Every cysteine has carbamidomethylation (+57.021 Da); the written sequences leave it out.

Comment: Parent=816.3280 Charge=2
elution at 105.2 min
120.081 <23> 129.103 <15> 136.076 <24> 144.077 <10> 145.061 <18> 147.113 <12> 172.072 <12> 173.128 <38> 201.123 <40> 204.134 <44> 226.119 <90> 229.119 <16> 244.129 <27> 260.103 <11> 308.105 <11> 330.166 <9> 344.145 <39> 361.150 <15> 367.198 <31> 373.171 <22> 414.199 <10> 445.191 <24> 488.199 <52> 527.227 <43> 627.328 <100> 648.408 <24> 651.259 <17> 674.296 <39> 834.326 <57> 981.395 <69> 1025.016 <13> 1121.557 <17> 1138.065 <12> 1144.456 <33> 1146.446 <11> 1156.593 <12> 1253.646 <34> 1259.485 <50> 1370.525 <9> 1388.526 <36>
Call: (carb)-TVEDYFCFCYGK (99%)
Modifications: carbamylation on the N-terminus
Molecular formula: C73H98N16O23S2
Calculated mass: 1630.6432 Da
Error: -1.1 ppm
Matched intensity: 70%
Source protein: General transcription factor II-I (GTF2I, P78347)
Protein positions: 115-126
Measured neutral mass: 1630.641 Da
Identified fragments:
- y1, 147.113
- y2, 204.134
- y3, 367.198
- y4, 527.227
- y5, 674.296
- y6, 834.326
- y7, 981.395
- y8, 1144.456
- y9, 1259.485
- y10, 1388.526
- b1, 145.061
- b2, 244.129
- b3, 373.171
- b4, 488.199
- b5, 651.259
- y1-H2O, 129.103
- y10-H2O, 1370.525
- b2-H2O, 226.119
- int VE-CO, 201.123
- int VE, 229.119
- int FC, 308.105
- int VED, 344.145
- imm F, 120.081
- imm Y, 136.076

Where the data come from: Derived from Homo sapiens. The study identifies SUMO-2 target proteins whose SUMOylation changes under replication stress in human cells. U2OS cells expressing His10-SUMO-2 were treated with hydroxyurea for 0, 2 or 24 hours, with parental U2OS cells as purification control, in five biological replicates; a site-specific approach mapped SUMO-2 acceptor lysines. Recorded for this sample: strain: U2OS; treatment: hydroxyurea; time: 24 h; extract: His10-SUMO-2 conjugate purification (denaturing). Proteins were digested with trypsin. Fragmentation method: HCD.